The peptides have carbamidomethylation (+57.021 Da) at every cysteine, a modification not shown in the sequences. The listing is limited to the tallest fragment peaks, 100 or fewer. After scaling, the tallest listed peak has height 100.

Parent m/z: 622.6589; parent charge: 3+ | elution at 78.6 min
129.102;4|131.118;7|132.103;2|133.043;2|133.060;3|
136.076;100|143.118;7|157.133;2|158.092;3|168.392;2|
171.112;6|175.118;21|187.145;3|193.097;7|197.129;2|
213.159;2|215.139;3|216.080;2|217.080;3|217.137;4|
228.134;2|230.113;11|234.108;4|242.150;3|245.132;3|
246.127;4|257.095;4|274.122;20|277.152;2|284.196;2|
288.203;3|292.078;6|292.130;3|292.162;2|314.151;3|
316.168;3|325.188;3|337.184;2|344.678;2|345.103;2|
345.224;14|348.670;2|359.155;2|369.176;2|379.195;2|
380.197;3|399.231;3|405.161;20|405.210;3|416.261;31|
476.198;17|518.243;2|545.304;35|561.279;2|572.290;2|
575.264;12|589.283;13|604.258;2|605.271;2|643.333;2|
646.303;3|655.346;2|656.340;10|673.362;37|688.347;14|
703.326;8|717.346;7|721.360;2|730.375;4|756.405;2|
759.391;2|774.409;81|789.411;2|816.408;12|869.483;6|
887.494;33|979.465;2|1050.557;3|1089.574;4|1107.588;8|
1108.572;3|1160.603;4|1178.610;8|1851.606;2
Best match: ICMLAVAGYLTQEAGIR (0.99)
PTMs: only the fixed ones
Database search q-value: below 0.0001
Interpreted peaks: y1 (175.118), y2 (288.203), y3 (345.224), y4 (416.261), y5 (545.304), y6 (673.362), y6 2+ (337.184), y7 (774.409), y8 (887.494), y9 (1050.557), y10 (1107.588), y11 (1178.610), b2 (274.122), b3 (405.161), b4 (518.243), b5 (589.283), b6 (688.347), b7 (759.391), b8 (816.408), b9 (979.465), y1-NH3 (158.092), y4-NH3 (399.231), y6-H2O (655.346), y6-NH3 (656.340), y7-H2O (756.405), y7-NH3 2+ (379.195), y8-H2O (869.483), y10-H2O (1089.574), y11-H2O (1160.603), a2 (246.127), int AV-CO (143.118), int AV (171.112), int LT-CO (187.145), int LT-H2O (197.129), int LT (215.139), int ML-CO (217.137), int VAG (228.134), int TQ (230.113), int AVA (242.150), int ML (245.132), int YL (277.152), int LAV (284.196), int CM (292.078), int AGY (292.130), int MLA (316.168), int TQE (359.155), int AGYL (405.210), int CMLA (476.198), imm. C(cam) (133.043), imm. Y (136.076)

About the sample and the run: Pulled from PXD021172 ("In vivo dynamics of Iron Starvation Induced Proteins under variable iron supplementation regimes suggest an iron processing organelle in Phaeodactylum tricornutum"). Organism(s): Phaeodactylum tricornutum. The sample: material: cells. Digestion was done with trypsin. MS instrument: Q Exactive Plus.